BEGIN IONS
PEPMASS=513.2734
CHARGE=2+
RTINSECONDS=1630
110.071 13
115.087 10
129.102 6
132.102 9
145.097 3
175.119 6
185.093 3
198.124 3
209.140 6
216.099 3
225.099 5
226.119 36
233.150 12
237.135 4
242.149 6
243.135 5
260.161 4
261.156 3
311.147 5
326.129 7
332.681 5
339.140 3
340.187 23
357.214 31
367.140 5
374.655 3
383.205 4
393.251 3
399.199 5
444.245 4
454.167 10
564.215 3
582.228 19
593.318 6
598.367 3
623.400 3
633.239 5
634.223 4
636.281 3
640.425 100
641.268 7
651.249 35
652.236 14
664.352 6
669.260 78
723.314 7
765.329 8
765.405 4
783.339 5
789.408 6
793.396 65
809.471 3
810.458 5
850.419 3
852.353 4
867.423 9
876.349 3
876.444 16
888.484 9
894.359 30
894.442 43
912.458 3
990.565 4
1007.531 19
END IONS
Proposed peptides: {"HVRAEAETL": "99%"}
Modified residues: none
Chemical formula: C43H72N14O15
Calculated mass: 1024.5302 Da
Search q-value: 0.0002
Organism: Homo sapiens
Peak assignments: b7 = 793.396 | b8 = 894.442 | b8-H2O = 876.444 | imm. H = 110.071 | y2 = 233.150 | y1 = 132.102 | y8 = 888.484 | y7 = 789.408 | b6 = 664.352 | b5 = 593.318 | a2 = 209.140 | b6^2 = 332.681 | b2 = 237.135 | a7 = 765.405
Probable co-eluting peptide: HSNDQSPQI, 2+, precursor 513.24. Ions: b2 = 225.099 | y2 = 260.161 | b3 = 339.140 | y3 = 357.214 | y4 = 444.245 | b4 = 454.167 | b5 = 582.228 | b6 = 669.260

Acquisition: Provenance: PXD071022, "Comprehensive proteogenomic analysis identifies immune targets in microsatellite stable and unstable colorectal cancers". Taxonomy: Homo sapiens. Sample conditions: material: primary tumor tissue (colon); clinical group: gastrointestinal stromal tumor; extract: HLA class I peptides (W6/32 immunoprecipitation). Prep note: protease digestion skipped. Measured on Orbitrap Ascend.